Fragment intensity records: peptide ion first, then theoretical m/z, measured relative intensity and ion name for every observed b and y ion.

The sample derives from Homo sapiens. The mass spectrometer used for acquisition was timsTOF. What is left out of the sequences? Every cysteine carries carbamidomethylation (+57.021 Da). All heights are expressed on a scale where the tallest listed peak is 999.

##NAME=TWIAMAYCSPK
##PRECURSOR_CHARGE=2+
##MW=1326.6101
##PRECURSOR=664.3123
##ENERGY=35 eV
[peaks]
[288.134,710] <b2>
[331.198,999] <y3>
[491.228,415] <y4>
[654.292,530] <y5>
[725.329,367] <y6>
[856.369,644] <y7>
[927.406,518] <y8>
[1040.490,361] <y9>

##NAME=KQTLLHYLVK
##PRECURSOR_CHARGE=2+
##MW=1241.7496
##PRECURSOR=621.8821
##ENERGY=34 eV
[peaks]
[358.208,394] <b3>
[359.265,345] <y3>
[471.293,331] <b4>
[522.329,450] <y4>
[584.377,753] <b5>
[659.388,373] <y5>
[721.436,401] <b6>
[772.472,380] <y6>
[884.499,999] <b7>
[885.556,295] <y7>
[986.603,915] <y8>
[997.583,542] <b8>
[1096.651,274] <b9>
[1114.662,626] <y9>

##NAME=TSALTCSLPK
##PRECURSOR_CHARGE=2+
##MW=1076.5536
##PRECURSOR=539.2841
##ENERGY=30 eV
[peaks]
[244.166,999] <y2>
[357.250,884] <y3>
[373.208,902] <b4>
[444.282,327] <y4>
[604.312,513] <y5>
[705.360,398] <y6>
[818.444,530] <y7>
[834.403,645] <b8>
[889.481,530] <y8>
[931.455,716] <b9>
[976.513,681] <y9>

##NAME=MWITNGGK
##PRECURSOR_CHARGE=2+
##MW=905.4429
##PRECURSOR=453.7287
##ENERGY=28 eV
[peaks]
[261.156,172] <y3>
[318.127,278] <b2>
[375.199,149] <y4>
[431.211,67] <b3>
[476.246,494] <y5>
[589.330,999] <y6>
[646.302,84] <b5>
[760.345,90] <b7>
[775.410,722] <y7>

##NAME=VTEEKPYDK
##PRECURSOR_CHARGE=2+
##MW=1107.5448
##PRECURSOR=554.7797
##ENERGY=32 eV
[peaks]
[459.209,812] <b4>
[522.256,468] <y4>
[650.351,273] <y5>
[779.393,999] <y6>
[908.436,898] <y7>
[962.447,484] <b8>
[1009.484,195] <y8>

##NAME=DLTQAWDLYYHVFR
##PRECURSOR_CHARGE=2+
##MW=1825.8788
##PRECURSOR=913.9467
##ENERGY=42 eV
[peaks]
[229.118,417] <b2>
[322.187,932] <y2>
[330.166,349] <b3>
[421.256,319] <y3>
[458.225,533] <b4>
[529.262,343] <b5>
[558.315,472] <y4>
[715.341,999] <b6>
[721.378,208] <y5>
[830.368,276] <b7>
[884.441,509] <y6>
[943.452,300] <b8>
[997.525,423] <y7>
[1106.515,165] <b9>
[1112.552,588] <y8>
[1269.579,478] <b10>
[1298.632,257] <y9>
[1369.669,368] <y10>
[1406.638,245] <b11>
[1497.727,380] <y11>
[1505.706,306] <b12>
[1598.775,190] <y12>

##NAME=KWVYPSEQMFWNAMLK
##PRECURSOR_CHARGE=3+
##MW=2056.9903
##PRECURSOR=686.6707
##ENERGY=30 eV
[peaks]
[414.250,208] <b3>
[455.236,398] <y7++>
[462.274,393] <y4>
[576.317,358] <y5>
[577.313,265] <b4>
[674.366,221] <b5>
[741.349,464] <y12++>
[741.847,451] <b11++>
[762.397,190] <y6>
[890.441,597] <b7>
[899.908,305] <b14++>
[909.465,999] <y7>
[965.455,469] <y15++>
[1018.499,469] <b8>
[1040.506,172] <y8>
[1149.540,195] <b9>
[1168.564,137] <y9>
[1297.607,292] <y10>

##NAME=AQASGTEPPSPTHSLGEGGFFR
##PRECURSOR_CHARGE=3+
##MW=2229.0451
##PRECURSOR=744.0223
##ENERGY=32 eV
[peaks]
[645.284,578] <b7>
[744.865,457] <y14++>
[793.392,518] <y15++>
[882.447,879] <y8>
[980.463,650] <y19++>
[1015.982,806] <y20++>
[1028.474,999] <b21++>

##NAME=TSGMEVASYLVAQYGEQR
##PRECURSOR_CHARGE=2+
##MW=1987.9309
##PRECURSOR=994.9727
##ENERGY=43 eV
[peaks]
[432.220,999] <y3>
[489.242,738] <y4>
[605.260,491] <b6>
[652.305,238] <y5>
[763.329,753] <b8>
[851.401,658] <y7>
[950.469,333] <y8>
[1039.476,729] <b10>
[1063.553,254] <y9>
[1138.545,349] <b11>
[1313.648,460] <y11>
[1384.686,436] <y12>
[1483.754,500] <y13>

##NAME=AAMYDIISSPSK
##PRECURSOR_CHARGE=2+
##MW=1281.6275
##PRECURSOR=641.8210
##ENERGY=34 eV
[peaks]
[274.122,387] <b3>
[331.198,272] <y3>
[418.230,190] <y4>
[437.185,446] <b4>
[505.262,332] <y5>
[552.212,296] <b5>
[618.346,869] <y6>
[665.296,205] <b6>
[731.430,999] <y7>
[778.380,115] <b7>
[846.457,652] <y8>
[1009.520,987] <y9>
[1140.561,367] <y10>
[1211.598,265] <y11>

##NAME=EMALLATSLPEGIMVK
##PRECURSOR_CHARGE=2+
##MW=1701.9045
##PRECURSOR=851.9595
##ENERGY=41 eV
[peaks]
[246.181,208] <y2>
[261.090,350] <b2>
[332.127,416] <b3>
[377.222,233] <y3>
[445.212,821] <b4>
[490.306,159] <y4>
[547.327,452] <y5>
[558.296,361] <b5>
[629.333,556] <b6>
[676.370,129] <y6>
[730.380,307] <b7>
[773.423,608] <y7>
[817.412,79] <b8>
[886.507,999] <y8>
[930.496,115] <b9>
[973.539,785] <y9>
[1027.549,90] <b10>
[1074.586,309] <y10>
[1145.623,816] <y11>
[1213.613,183] <b12>
[1258.708,638] <y12>
[1326.697,183] <b13>
[1371.792,101] <y13>
[1442.829,266] <y14>

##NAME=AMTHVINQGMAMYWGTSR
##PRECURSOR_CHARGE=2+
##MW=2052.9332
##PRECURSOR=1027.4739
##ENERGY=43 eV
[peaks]
[420.220,999] <y4>
[441.191,650] <b4>
[540.260,757] <b5>
[653.344,466] <b6>
[769.363,882] <y6>
[900.403,582] <y7>
[952.467,310] <b9>
[1083.507,427] <b10>
[1159.502,349] <y10>
[1285.585,834] <b12>
[1514.688,281] <y13>

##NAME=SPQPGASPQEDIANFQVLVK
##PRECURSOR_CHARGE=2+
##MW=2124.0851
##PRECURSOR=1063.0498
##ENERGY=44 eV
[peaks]
[538.262,582] <b6>
[625.294,625] <b7>
[733.461,556] <y6>
[850.405,287] <b9>
[1031.625,339] <y9>
[1094.475,686] <b11>
[1500.806,999] <y13>
[1539.707,547] <b15>
[1587.838,434] <y14>

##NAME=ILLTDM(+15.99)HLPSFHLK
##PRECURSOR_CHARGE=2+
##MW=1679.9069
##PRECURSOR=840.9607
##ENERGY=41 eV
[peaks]
[227.175,999] <b2>
[340.259,632] <b3>
[728.409,703] <y6>
[840.428,520] <b7>
[1240.614,846] <y10>
[1454.746,560] <y12>